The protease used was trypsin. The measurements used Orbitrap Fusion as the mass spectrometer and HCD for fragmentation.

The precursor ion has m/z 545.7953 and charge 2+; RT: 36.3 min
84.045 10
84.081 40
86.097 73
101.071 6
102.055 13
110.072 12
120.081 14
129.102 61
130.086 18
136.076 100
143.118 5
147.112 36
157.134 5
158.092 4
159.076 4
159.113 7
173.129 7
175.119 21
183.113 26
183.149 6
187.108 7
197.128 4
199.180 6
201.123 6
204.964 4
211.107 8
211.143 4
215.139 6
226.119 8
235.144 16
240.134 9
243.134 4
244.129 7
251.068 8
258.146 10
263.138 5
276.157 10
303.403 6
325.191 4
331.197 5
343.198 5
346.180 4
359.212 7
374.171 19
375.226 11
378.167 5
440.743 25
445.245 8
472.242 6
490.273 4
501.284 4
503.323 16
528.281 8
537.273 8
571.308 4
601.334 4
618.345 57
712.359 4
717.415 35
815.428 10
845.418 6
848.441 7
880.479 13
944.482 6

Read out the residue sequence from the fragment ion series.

For the precursor at m/z 545.7953 in charge state 2+, the neutral mass is 1089.576 Da.

y series, reading in from the C-terminus, initial value water plus a proton (19.018):
y1 147.112: +128.094 = K
y2 276.157: +129.045 = E
y3 375.226: +99.069 = V
y4 503.323: +128.097 = K
y5 618.345: +115.022 = D
y6 717.415: +99.070 = V
y7 880.479: +163.064 = Y
Last y ion to MH+: 210.10 = a stretch of undetermined residues

b ions, from the N-terminus, starting at a proton (1.007):
b 211.107: +210.100 = a stretch of undetermined residues
b 374.171: +163.064 = Y
b 815.428: +441.257 = a stretch of undetermined residues
b 944.482: +129.054 = E
MH+ minus water minus the last b ion: 128.09 = K

Reading, N- to C-terminus: <210.100>YVDKVEK (unresolved stretches are given as masses).

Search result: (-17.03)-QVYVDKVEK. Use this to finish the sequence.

210.100: (-17.03)-QV, 210.100 by calculation
The peptide's calculated mass is 1089.571 Da.

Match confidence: 99%
Explained peaks: y1 +K 147.112; y2 +E 276.157; y3 +V 375.226; y4 +K 503.323; y5 +D 618.345; y6 +V 717.415; y6^2+ 359.212; y7 +Y 880.479; y7^2+ 440.743; y8^2+ +V 490.273; b2 +(-17.03)-QV 211.107; b3 +Y 374.171; b7 815.428; b8 +E 944.482; y1-H2O 129.102; y1-NH3 130.086; y2-H2O 258.146; a1 84.045; a2 183.113; a3 346.180; parent-NH3^2+ 537.273; int VY-CO 235.144; int DK 244.129; int VY 263.138; int VDK 343.198; int YVD 378.167; int DKVE 472.242; immonium K-NH3 84.081; immonium Q 101.071; immonium E 102.055; immonium Y 136.076